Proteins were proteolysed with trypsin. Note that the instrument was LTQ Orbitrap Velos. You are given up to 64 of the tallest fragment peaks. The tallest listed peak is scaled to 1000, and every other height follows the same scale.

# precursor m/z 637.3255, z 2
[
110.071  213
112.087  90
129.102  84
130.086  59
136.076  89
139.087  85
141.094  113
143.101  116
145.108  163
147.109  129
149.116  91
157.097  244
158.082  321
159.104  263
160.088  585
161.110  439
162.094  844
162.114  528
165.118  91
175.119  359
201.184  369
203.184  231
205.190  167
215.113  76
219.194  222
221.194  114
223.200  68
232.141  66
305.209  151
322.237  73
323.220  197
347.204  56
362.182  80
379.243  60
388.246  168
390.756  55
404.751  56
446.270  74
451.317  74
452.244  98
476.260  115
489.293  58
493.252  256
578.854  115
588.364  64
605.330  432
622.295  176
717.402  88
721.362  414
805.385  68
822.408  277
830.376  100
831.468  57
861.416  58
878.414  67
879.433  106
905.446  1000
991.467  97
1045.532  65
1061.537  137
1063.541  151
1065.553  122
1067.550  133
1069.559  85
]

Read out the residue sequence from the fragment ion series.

A neutral mass of 1272.636 Da follows from the precursor at m/z 637.3255 with charge 2+.

Stepping through the y ions from the C-terminus, beginning from water plus a proton (19.018):
y1 175.119: +156.101 = R
y2 232.141: +57.022 = G
y4 493.252: +261.111 = a gap that fits F + N (order open)
y5 622.295: +129.043 = E
y6 721.362: +99.067 = V
y7 822.408: +101.046 = T
The gap from the last y ion to the whole peptide (MH+) is 451.24, which corresponds to M(+15.99) with the terminal +304.21

So far the sequence reads (itraq8)-M(ox)TVE[gap 261.111]GR, with masses in place of the unread parts.

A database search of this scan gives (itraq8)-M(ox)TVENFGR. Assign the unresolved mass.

- NF: calculated 261.111, observed 261.111
The peptide's calculated mass is 1272.644 Da.

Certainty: 99%
Assignments: 175.119 is y1 +R | 232.141 is y2 +G | 493.252 is y4 +NF | 622.295 is y5 +E | 721.362 is y6 +V | 822.408 is y7 +T | 452.244 is b1 +(itraq8)-M(ox) | 215.113 is y2-NH3 | 362.182 is y3-NH3 | 805.385 is y7-NH3 | 588.364 is b3-CH4SO | 605.330 is parent-CH4SO++ | 112.087 is imm R-NH3